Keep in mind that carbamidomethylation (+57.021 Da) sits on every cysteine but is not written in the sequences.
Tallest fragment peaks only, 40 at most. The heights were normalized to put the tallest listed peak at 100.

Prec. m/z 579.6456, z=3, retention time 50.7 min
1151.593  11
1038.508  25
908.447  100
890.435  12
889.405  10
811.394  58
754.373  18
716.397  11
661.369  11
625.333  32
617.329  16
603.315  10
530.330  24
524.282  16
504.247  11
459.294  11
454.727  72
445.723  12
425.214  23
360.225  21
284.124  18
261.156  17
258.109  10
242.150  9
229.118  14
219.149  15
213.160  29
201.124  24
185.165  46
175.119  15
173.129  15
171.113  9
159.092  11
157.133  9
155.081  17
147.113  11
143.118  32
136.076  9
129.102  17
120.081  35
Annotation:
y1: 175.119
y3: 425.214
y4: 524.282
y5: 625.333
y6: 754.373
y7: 811.394
y8: 908.447
y8^2+: 454.727
b2: 213.160
b3: 360.225
b4: 459.294
b7: 716.397
y8-18: 890.435
y8-18^2+: 445.723
a2: 185.165
PG internal: 155.081
TV-28 internal: 173.129
TV internal: 201.124
VE internal: 229.118
GAL internal: 242.150
EGA internal: 258.109
PGE internal: 284.124
imm F: 120.081
imm Y: 136.076
Leading candidate: VIFVEGALPGETVSYR
Confidence: very high
PTMs: none
Error: +0.3 ppm
Share of listed intensity explained: 73%
Protein: 23S rRNA (uracil(1939)-C(5))-methyltransferase RlmD (rlmD, Q0K956)
Residues: 26-41
Species: Cupriavidus necator
Measured neutral mass: 1735.915 Da
Order not fixed by the main ion series: V1-I2, E5-A7, S14-Y15

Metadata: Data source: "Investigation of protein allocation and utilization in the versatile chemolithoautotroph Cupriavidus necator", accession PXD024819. Derived from Cupriavidus necator H16. Conditions of this sample: strain: H16 (DSM 428); genome: GCA_000009285.2; material: whole cells; setting: chemostat steady state; medium: minimal medium, ammonium limitation (fructose carbon source); dilution rate: 0.20 per hour. The protease here was trypsin. These are HCD spectra acquired on Q Exactive HF.